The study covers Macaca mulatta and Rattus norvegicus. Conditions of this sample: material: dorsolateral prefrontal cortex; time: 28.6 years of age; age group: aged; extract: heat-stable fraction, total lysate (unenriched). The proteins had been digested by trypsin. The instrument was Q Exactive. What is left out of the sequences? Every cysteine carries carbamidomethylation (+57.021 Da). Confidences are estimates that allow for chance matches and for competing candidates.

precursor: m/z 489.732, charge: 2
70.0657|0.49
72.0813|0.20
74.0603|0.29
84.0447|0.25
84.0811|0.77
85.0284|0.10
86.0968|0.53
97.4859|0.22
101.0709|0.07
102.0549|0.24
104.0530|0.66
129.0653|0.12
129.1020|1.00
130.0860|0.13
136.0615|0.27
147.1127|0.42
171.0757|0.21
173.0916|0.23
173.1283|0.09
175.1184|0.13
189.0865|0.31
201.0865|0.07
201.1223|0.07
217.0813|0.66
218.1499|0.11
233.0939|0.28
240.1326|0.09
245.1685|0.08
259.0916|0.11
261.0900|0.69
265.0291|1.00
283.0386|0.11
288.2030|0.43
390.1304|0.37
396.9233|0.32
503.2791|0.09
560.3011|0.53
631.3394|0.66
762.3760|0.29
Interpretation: TDMAGPSATK, almost certain
Mods: none
Formula: C39H67N11O16S
Calculated monoisotopic mass: 977.4488 Da
Bond coverage: 5 of 9
Residues the ladder does not order: T1-D2, P6-T9
Identified fragments:
70.0657|0.49 imm. P
72.0813|0.20 none
74.0603|0.29 a1
84.0447|0.25 none
84.0811|0.77 imm. K-NH3
85.0284|0.10 none
86.0968|0.53 none
97.4859|0.22 none
101.0709|0.07 none
102.0549|0.24 none
104.0530|0.66 imm. M
129.0653|0.12 none
129.1020|1.00 y1-H2O
130.0860|0.13 y1-NH3
136.0615|0.27 none
147.1127|0.42 y1
171.0757|0.21 none
173.0916|0.23 none
173.1283|0.09 none
175.1184|0.13 none
189.0865|0.31 a2
201.0865|0.07 none
201.1223|0.07 none
217.0813|0.66 b2
218.1499|0.11 none
233.0939|0.28 none
240.1326|0.09 none
245.1685|0.08 none
259.0916|0.11 none
261.0900|0.69 none
265.0291|1.00 none
283.0386|0.11 none
288.2030|0.43 none
390.1304|0.37 none
396.9233|0.32 none
503.2791|0.09 y5
560.3011|0.53 y6
631.3394|0.66 y7
762.3760|0.29 y8